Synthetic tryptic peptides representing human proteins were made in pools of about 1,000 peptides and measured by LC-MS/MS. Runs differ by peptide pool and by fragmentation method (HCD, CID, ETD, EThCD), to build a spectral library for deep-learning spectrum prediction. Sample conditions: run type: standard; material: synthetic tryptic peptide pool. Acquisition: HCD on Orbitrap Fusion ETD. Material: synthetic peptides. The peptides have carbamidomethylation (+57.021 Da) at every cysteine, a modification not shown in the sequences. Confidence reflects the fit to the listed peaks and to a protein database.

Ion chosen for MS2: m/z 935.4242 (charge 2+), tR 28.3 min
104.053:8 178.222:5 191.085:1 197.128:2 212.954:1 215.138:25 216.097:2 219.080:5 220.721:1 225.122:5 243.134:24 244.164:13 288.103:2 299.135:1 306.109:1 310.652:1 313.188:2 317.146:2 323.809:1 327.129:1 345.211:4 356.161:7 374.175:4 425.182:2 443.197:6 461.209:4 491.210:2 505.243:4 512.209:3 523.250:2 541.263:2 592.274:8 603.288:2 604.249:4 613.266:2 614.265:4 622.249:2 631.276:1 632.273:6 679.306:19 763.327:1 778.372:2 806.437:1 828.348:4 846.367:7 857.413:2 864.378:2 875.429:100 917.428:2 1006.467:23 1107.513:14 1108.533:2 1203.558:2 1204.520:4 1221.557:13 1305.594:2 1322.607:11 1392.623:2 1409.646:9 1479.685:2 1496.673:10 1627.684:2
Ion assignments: 244.164 y2 +PK | 345.211 y3 +T | 505.243 y4 +C | 592.274 y5 +S | 679.306 y6 +S | 778.372 y7 +V | 875.429 y8 +P | 1006.467 y9 +M | 1107.513 y10 +T | 1221.557 y11 +N | 1322.607 y12 +T | 1409.646 y13 +S | 1496.673 y14 +S | 1627.684 y15 +M | 243.134 b2 +EI | 374.175 b3 +M | 461.209 b4 +S | 763.327 b7 +STN | 864.378 b8 +T | 857.413 y8-H2O | 1203.558 y11-H2O | 1204.520 y11-NH3 | 1305.594 y12-NH3 | 1392.623 y13-NH3 | 225.122 b2-H2O | 356.161 b3-H2O | 443.197 b4-H2O | 631.276 b6-H2O | 846.367 b8-H2O | 215.138 a2 | 191.085 int MS-CO | 197.128 int PV | 216.097 int TN | 219.080 int MS | 288.103 int MSS-H2O | 299.135 int TNT-H2O | 306.109 int MSS | 317.146 int TNT | 632.273 int PVSSCT | 104.053 imm. M | 1108.533 y10 M+1
Peptide: EIMSSTNTMPVSSCTPK [firm, 99%]
Mods: only the fixed ones
Elemental formula: C75H128N20O29S3
Theoretical neutral mass: 1868.8318 Da
Backbone bonds with an ion: 14 of 16
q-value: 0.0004
Measured neutral mass: 1868.834 Da
Stretches of unproven order: E1-I2, P16-K17